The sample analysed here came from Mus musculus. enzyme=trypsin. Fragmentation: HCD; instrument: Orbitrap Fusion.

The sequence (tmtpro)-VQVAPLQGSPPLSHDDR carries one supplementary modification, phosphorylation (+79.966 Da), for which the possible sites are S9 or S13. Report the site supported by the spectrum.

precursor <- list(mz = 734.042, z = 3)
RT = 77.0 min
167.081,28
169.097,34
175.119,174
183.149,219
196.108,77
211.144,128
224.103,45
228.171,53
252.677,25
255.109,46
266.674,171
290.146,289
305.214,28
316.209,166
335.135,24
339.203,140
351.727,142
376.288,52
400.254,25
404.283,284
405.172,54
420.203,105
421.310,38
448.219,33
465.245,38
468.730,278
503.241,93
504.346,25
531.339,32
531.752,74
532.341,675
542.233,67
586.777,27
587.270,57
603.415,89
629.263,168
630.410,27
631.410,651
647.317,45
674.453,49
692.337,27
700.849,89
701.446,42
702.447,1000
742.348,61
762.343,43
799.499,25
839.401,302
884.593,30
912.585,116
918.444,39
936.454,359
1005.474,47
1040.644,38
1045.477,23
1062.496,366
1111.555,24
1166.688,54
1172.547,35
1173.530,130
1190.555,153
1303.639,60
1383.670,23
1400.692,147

The modification is located at S9, i.e. (tmtpro)-VQVAPLQGS(ph)PPLSHDDR. The modification must be on S9, not on S13, to fit y8++ at 468.730, y7+ at 839.401 and y8+ at 936.454.

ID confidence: secure
Matched peaks: 702.447 is b4+; 532.341 is b2+; 631.410 is b3+; 1062.496 is y10-H3PO4+; 936.454 is y8+; 839.401 is y7+; 290.146 is y2+; 404.283 is b1+; 468.730 is y8++; 183.149 is int PL-CO; 175.119 is y1+; 629.263 is y5+; 1190.555 is y11-H3PO4+; 1400.692 is y13-H3PO4+; 339.203 is int PLQ; 211.144 is int PL; 912.585 is b6+; 420.203 is y7++; 503.241 is y9-H3PO4++; 603.415 is a3+; 700.849 is y13-H3PO4++; 531.752 is y10-H3PO4++; 542.233 is y4+; 742.348 is y6+; 1303.639 is y12-H3PO4+; 405.172 is y3+; 1166.688 is b9-H3PO4+; 376.288 is a1+; 674.453 is a4+; 1005.474 is y9-H3PO4+; 647.317 is int PPLSHD; 918.444 is y8-H2O+; 1040.644 is b7+; 169.097 is int AP; 884.593 is a6+; 305.214 is intact tag; 799.499 is b5+; 504.346 is a2+